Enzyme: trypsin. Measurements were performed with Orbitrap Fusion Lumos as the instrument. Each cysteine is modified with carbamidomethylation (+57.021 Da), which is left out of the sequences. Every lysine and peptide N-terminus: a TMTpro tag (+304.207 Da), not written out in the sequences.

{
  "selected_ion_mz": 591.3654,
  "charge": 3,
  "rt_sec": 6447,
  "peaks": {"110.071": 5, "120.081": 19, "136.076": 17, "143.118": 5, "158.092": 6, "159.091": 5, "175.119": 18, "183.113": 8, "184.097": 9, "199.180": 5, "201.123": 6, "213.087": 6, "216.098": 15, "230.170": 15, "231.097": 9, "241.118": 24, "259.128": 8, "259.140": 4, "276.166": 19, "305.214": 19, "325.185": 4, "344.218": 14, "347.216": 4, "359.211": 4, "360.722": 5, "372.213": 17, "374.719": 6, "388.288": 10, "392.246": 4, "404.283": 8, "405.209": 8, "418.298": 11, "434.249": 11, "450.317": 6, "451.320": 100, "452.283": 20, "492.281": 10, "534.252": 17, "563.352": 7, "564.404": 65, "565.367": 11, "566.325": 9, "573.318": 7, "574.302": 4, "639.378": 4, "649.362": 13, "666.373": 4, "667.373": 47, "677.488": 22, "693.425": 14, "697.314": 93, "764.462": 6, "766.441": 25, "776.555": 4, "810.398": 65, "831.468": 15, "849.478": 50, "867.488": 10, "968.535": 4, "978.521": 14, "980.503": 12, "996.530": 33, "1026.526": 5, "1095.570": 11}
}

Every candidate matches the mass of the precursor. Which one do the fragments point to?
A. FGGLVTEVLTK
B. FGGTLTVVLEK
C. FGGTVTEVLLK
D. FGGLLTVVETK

C = FGGTVTEVLLK. The number of matched b and y ions is 3 for A, 4 for B, 10 for C and 3 for D.

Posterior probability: 0.99
Fragment assignments: 120.081 imm. F, 183.113 internal TV-H2O, 201.123 internal TV, 213.087 internal TE-H2O, 216.098 internal GGT, 231.097 internal TE, 305.214 whole tag, 451.320 y1, 452.283 b1, 564.404 y2, 566.325 b3, 639.378 a4, 649.362 b4-H2O, 667.373 b4, 677.488 y3, 766.441 b5, 776.555 y4, 849.478 b6-H2O, 867.488 b6, 968.535 a7, 978.521 b7-H2O, 996.530 b7